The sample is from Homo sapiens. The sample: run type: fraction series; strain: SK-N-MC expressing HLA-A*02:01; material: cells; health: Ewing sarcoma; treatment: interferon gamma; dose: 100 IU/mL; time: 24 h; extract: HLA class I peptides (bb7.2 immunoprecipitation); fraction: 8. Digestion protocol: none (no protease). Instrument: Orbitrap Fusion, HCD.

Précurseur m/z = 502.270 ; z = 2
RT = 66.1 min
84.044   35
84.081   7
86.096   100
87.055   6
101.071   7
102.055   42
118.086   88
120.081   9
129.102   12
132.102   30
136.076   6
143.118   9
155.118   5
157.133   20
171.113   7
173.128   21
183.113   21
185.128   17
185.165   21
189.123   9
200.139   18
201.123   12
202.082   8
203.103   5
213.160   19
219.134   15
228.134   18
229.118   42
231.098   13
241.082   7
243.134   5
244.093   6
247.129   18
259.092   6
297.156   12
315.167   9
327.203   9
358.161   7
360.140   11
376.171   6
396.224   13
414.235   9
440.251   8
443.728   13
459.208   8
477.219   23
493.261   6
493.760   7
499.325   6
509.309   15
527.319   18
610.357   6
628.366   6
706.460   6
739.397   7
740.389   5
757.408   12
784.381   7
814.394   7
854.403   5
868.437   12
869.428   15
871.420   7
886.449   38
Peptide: VLNSITEEV
Chance of being right: 99%
Chemical formula: C43H74N10O17
Calculated monoisotopic mass: 1002.5233 Da
Explained intensity: 78%
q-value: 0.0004
Protein match: Origin recognition complex subunit 2 (ORC2, Q13416)
Location: 351-359
Taxon: Homo sapiens
Labelled peaks: {"118.086": "y1", "247.129": "y2", "376.171": "y3", "477.219": "y4", "213.160": "b2", "327.203": "b3", "414.235": "b4", "527.319": "b5", "628.366": "b6", "757.408": "b7", "886.449": "b8", "229.118": "y2-H2O", "358.161": "y3-H2O", "459.208": "y4-H2O", "396.224": "b4-H2O", "509.309": "b5-H2O", "610.357": "b6-H2O", "739.397": "b7-H2O", "740.389": "b7-NH3", "868.437": "b8-H2O", "869.428": "b8-NH3", "185.165": "a2", "499.325": "a5", "493.261": "precursor-H2O++", "493.760": "precursor-NH3++", "173.128": "int SI-CO", "183.113": "int SI-H2O", "200.139": "int LN-CO", "201.123": "int SI", "202.082": "int NS", "203.103": "int TE-CO", "228.134": "int LN", "231.098": "int TE", "241.082": "int EE-H2O", "259.092": "int EE", "297.156": "int LNS-H2O", "315.167": "int LNS", "360.140": "int TEE", "84.044": "Imm-E-H2O", "86.096": "Imm-L/I", "87.055": "Imm-N", "102.055": "Imm-E"}